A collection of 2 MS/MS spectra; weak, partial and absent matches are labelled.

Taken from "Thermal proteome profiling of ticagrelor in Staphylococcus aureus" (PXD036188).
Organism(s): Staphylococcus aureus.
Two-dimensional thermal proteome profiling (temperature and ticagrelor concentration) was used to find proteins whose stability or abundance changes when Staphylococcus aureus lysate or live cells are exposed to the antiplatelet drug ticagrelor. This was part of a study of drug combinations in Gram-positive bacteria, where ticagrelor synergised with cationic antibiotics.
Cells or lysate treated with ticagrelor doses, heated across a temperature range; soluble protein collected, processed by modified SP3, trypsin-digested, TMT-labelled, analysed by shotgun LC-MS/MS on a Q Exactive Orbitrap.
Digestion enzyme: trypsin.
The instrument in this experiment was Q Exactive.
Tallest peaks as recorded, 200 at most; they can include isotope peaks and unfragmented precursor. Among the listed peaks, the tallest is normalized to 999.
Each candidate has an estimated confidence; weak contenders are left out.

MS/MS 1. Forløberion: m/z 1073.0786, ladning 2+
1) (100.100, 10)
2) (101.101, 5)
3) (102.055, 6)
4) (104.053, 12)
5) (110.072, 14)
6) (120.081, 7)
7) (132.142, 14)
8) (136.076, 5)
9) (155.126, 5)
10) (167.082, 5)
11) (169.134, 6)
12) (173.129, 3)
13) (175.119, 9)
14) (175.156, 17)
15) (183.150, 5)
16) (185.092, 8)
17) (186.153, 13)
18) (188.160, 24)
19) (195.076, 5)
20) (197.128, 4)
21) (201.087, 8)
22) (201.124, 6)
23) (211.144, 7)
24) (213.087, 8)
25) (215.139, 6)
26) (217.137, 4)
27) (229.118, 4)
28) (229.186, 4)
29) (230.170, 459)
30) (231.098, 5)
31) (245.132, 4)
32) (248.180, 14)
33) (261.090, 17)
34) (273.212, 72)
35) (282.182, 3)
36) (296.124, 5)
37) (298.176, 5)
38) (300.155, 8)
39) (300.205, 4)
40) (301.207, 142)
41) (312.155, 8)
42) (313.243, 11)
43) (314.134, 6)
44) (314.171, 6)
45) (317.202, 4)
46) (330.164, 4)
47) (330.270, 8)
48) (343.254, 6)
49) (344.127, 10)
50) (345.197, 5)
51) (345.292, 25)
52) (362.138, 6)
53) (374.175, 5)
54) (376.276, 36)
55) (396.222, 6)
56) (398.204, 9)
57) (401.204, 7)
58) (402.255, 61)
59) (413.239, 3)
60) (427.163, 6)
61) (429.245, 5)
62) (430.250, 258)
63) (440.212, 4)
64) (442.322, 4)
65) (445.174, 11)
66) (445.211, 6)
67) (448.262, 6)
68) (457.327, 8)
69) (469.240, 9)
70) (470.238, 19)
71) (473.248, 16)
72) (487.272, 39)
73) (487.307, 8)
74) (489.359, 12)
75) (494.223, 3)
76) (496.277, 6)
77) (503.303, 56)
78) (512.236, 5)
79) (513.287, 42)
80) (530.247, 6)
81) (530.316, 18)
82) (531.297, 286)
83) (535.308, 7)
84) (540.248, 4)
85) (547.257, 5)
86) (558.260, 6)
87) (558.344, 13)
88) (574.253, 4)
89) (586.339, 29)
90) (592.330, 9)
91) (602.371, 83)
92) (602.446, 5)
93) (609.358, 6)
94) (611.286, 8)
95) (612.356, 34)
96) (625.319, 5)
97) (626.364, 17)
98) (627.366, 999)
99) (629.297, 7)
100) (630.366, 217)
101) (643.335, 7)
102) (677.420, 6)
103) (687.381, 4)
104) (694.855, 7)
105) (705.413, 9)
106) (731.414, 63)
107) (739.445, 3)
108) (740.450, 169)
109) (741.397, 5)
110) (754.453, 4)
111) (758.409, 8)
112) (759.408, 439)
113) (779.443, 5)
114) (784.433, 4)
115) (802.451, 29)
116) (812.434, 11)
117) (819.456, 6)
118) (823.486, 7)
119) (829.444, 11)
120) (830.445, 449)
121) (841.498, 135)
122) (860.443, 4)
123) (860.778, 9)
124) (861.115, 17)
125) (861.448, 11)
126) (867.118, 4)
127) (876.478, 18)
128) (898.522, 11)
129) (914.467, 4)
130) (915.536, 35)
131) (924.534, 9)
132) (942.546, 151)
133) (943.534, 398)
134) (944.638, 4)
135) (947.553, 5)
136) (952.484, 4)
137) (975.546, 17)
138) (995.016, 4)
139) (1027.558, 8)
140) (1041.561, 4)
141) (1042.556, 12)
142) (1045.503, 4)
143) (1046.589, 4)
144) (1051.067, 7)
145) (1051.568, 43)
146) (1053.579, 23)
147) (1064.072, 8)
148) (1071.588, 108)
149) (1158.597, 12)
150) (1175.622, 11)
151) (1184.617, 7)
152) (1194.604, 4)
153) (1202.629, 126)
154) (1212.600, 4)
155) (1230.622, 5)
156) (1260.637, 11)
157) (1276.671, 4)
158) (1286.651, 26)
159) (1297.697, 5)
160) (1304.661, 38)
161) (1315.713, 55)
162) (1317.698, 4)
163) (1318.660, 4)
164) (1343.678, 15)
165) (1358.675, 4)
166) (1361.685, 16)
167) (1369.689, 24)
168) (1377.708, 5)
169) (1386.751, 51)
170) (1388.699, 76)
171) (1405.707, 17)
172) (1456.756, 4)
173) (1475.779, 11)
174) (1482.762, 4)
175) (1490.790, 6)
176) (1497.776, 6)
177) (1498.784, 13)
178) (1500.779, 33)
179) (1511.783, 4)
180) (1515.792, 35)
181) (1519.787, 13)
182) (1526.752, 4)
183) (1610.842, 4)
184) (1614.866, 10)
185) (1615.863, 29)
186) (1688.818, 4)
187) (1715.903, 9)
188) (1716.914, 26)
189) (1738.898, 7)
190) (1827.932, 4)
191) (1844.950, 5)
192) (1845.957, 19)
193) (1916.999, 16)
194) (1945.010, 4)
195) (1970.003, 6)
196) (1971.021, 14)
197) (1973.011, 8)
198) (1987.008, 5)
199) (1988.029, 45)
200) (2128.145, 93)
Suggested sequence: [TMT6plex]-AETVEALMETTLPN[Ammonia-loss]GK[TMT6plex]
Conf.: favoured
Other contenders: n/a
Fragment annotation: 102.055 = imm(E); 104.053 = imm(M); 167.082 = int. PN[Ammonia-loss]-CO; 173.129 = int. TV-CO; 183.150 = int. LP-CO; 195.076 = int. PN[Ammonia-loss]; 197.128 = int. TL-H2O; 201.087 = int. EA; 201.124 = int. TV; 211.144 = int. LP; 213.087 = int. ET-H2O; 215.139 = int. TL; 217.137 = int. LM-CO; 229.118 = int. VE; 230.170 = cleaved tag; 231.098 = int. ET; 245.132 = int. LM; 261.090 = int. ME; 273.212 = a1; 300.155 = int. VEA; 301.207 = b1; 312.155 = int. ETV-H2O; 314.171 = int. EAL; 330.164 = int. ETV; 344.127 = int. MET-H2O; 362.138 = int. MET; 374.175 = int. LME; 376.276 = y1; 401.204 = int. TVEA; 402.255 = a2; 413.239 = int. VEAL; 430.250 = b2; 445.211 = int. EALM; 503.303 = a3; 513.287 = b3-H2O; 530.316 = y3; 531.297 = b3; 602.371 = a4; 609.358 = y4-H2O; 612.356 = b4-H2O; 627.366 = y4; 630.366 = b4; 731.414 = a5; 740.450 = y5; 741.397 = b5-H2O; 759.408 = b5; 802.451 = a6; 812.434 = b6-H2O; 823.486 = y6-H2O; 830.445 = b6; 841.498 = y6; 914.467 = y15-NH3²⁺; 915.536 = a7; 924.534 = y7-H2O; 942.546 = y7; 943.534 = b7; 1053.579 = y8-H2O; 1064.072 = precursor-H2O²⁺; 1184.617 = y9-H2O; 1202.629 = y9; 1276.671 = a10; 1286.651 = b10-H2O; 1297.697 = y10-H2O; 1304.661 = b10; 1315.713 = y10; 1377.708 = a11; 1386.751 = y11; 1405.707 = b11; 1497.776 = y12-H2O; 1500.779 = b12-H2O; 1515.792 = y12; 1614.866 = y13; 1715.903 = y14; 1827.932 = y15-NH3; 1844.950 = y15

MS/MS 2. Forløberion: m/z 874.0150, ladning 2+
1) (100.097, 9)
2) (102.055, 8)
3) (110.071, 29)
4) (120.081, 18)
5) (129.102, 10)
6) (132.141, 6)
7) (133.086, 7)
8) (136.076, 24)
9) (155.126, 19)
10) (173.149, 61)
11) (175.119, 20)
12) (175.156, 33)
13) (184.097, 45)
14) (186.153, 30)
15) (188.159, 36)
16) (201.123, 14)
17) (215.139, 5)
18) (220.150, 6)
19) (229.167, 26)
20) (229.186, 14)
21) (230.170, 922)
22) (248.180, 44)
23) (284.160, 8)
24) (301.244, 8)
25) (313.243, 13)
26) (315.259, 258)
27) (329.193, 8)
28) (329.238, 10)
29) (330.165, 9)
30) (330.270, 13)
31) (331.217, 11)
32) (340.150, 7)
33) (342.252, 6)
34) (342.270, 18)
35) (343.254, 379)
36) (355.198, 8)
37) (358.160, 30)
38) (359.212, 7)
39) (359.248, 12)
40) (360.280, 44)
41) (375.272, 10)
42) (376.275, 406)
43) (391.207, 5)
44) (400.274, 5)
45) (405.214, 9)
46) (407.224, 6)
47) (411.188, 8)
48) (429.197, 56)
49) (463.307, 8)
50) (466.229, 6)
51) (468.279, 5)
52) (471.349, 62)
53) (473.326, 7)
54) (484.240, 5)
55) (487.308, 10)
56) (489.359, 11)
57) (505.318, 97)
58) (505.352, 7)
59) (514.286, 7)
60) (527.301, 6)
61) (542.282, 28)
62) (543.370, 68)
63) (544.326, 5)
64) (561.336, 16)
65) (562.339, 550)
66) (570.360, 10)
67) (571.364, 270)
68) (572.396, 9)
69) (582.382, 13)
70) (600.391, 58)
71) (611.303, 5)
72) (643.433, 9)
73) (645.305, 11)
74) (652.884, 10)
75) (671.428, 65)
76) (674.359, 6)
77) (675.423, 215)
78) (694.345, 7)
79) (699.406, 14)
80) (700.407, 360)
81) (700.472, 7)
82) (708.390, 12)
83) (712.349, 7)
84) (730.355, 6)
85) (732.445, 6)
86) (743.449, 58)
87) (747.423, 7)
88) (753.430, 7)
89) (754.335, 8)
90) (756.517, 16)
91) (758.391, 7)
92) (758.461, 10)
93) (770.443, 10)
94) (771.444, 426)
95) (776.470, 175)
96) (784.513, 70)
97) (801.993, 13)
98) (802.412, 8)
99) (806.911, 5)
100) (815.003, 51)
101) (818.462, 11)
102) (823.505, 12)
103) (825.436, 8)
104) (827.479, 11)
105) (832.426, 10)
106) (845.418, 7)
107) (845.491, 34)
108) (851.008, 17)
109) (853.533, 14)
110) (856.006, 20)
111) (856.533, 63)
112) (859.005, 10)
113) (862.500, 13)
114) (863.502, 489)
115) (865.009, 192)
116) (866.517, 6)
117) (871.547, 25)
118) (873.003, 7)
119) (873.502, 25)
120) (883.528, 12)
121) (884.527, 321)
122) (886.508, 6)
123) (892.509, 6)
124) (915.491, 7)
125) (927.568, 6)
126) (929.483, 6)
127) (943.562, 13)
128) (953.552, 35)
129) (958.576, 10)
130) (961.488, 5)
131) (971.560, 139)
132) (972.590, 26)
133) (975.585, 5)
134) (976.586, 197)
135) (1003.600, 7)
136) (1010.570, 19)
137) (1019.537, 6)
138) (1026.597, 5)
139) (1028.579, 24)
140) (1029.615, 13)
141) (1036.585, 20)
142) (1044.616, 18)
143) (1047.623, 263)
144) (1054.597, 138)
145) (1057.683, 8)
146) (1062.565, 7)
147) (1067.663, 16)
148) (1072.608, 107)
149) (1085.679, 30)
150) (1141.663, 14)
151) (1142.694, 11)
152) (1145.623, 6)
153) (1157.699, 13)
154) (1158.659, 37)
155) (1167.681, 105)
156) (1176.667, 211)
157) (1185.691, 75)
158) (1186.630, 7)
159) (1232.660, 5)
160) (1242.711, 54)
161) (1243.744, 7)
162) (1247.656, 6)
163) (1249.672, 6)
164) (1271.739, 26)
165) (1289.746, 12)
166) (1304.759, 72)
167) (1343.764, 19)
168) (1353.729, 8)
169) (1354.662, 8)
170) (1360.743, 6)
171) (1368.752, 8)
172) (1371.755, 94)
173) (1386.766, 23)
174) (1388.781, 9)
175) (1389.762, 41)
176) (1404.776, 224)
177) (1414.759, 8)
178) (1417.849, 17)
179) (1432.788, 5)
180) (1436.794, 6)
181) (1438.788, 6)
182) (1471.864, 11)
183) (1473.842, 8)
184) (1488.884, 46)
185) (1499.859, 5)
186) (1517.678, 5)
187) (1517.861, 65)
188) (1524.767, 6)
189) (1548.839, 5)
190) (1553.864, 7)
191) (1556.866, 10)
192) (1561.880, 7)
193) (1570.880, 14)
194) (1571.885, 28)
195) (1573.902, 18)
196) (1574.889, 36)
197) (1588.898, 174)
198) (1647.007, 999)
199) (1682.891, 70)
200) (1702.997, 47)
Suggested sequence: [TMT6plex]-IK[Succinyl]EAISTIGEK[TMT6plex]
Conf.: probable
Other contenders: n/a
Mods: a TMT 6/10/11-plex tag on the N-terminus, succinylation on K2 and a TMT 6/10/11-plex tag on K11; Stretches of unproven order: none
Fragment annotation: 102.055 = imm(E); 201.123 = int. IS; 215.139 = int. TI; 230.170 = cleaved tag; 315.259 = a1; 330.165 = int. K[Succinyl]E-CO; 340.150 = int. K[Succinyl]E-H2O; 343.254 = b1; 358.160 = int. K[Succinyl]E; 359.248 = y1-NH3; 376.275 = y1; 411.188 = int. K[Succinyl]EA-H2O; 429.197 = int. K[Succinyl]EA; 487.308 = y2-H2O; 505.318 = y2; 542.282 = int. K[Succinyl]EAI; 543.370 = a2; 544.326 = y3-H2O; 562.339 = y3; 571.364 = b2; 675.423 = y4; 700.407 = b3; 743.449 = a4; 753.430 = b4-H2O; 758.461 = y5-H2O; 771.444 = b4; 776.470 = y5; 845.491 = y6-H2O; 856.533 = a5; 863.502 = y6; 865.009 = precursor-H2O²⁺; 866.517 = b5-H2O; 884.527 = b5; 943.562 = a6; 953.552 = b6-H2O; 958.576 = y7-H2O; 971.560 = b6; 976.586 = y7; 1029.615 = y8-H2O; 1044.616 = a7; 1047.623 = y8; 1054.597 = b7-H2O; 1072.608 = b7; 1157.699 = a8; 1158.659 = y9-H2O; 1167.681 = b8-H2O; 1176.667 = y9; 1185.691 = b8; 1242.711 = b9; 1343.764 = a10; 1371.755 = b10; 1386.766 = y10-H2O; 1404.776 = y10